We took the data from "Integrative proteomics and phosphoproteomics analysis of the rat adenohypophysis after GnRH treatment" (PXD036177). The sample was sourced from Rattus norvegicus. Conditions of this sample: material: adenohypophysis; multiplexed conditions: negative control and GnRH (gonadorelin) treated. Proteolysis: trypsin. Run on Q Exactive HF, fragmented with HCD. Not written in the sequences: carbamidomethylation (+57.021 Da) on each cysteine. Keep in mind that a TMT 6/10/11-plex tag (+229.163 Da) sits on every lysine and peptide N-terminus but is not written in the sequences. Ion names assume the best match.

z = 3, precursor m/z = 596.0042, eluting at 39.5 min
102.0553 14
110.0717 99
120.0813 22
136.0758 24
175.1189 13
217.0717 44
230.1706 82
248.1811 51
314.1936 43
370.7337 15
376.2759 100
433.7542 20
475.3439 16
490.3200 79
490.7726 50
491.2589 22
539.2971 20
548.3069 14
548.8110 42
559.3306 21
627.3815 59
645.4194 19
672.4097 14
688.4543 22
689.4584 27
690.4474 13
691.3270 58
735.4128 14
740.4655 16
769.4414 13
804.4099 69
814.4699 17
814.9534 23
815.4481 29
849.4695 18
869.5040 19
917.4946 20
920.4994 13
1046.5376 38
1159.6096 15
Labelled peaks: y1 = 376.2759, imm. H = 110.0717, cleaved tag = 230.1706, y2 = 490.3200, b5 = 804.4099, y3 = 627.3815, b4 = 691.3270, y3++ = 314.1936, b7 = 1046.5376, b6 = 917.4946, y5 = 869.5040, y4 = 740.4655, y4++ = 370.7337, b8 = 1159.6096, imm. E = 102.0553, y10++ = 735.4128
What it could be:
1. SMENLIELHNK - 99%
Monoisotopic mass: 1784.9860 Da | Share of listed intensity explained: 57% | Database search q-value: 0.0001 | Source protein: Tubby-like protein (Tulp3, F1M656) | Protein's organism: Rattus norvegicus | Residues the ladder does not order: M2-N4